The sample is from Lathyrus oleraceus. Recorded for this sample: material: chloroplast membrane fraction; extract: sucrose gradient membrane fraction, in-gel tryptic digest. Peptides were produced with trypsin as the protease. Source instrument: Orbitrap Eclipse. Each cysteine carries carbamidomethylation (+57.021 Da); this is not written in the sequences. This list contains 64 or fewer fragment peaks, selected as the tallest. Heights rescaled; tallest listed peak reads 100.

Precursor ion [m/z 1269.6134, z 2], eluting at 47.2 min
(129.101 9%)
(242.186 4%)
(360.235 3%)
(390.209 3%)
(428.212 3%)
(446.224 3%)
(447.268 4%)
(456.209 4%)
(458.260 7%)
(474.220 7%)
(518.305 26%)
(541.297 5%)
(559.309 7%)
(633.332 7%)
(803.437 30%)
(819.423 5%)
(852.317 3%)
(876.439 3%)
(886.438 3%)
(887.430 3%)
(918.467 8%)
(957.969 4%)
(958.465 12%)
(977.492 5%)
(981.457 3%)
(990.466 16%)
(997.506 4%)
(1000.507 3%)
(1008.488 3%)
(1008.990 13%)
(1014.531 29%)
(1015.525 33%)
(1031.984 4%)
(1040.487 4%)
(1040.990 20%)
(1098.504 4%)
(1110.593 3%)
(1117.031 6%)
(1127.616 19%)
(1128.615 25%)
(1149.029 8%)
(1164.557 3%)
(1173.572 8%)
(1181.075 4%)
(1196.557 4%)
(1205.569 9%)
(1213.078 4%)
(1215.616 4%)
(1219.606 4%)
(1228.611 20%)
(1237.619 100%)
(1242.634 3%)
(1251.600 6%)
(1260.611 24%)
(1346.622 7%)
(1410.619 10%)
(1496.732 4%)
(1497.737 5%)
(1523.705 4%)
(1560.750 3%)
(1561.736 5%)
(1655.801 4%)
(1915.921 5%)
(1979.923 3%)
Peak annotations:
129.101	y1-H2O
242.186	b2
360.235	y3
446.224	int KTDT
447.268	y4
458.260	b4
518.305	y5
541.297	b5-H2O
559.309	b5
633.332	y6
803.437	y8
819.423	b7
876.439	b8
918.467	y9
958.465	y20-CH4SO++
977.492	b9
981.457	y20-H2O++
990.466	y20++
997.506	y10-H2O
1008.990	y21-CH4SO++
1015.525	y10
1031.984	y21-H2O++
1040.990	y21++
1098.504	y22++
1110.593	y11-H2O
1128.615	y11
1149.029	y23++
1181.075	y24-CH4SO++
1196.557	b24++
1213.078	y24++
1237.619	precursor-CH4SO++
1260.611	precursor-H2O++
1346.622	b14-CH4SO
1410.619	b14
1497.737	y16-CH4SO
1523.705	b15
1561.736	y16
1655.801	y18-CH4SO
1915.921	y20-CH4SO
1979.923	y20
Best candidate: IKTDTPYGTGGGM[+15.9949]DLPN[+0.9840]GLDASGRK
Confidence in the match: almost certain
Next best: n/a
PTMs: oxidation on M13 and deamidation on N17
Chemical formula: C106H172N30O40S
Monoisotopic mass: 2537.2068 Da
Error: +2.2 ppm
Matched intensity: 74%
Protein: Photosystem II 10 kDa polypeptide, chloroplastic (KIW84_010153, A0A9D5BDU1)
Protein positions: 43-67
Precursor neutral mass: 2537.212 Da
Stretches of unproven order: P6-Y7, G10-D14, G18-L19, G23-R24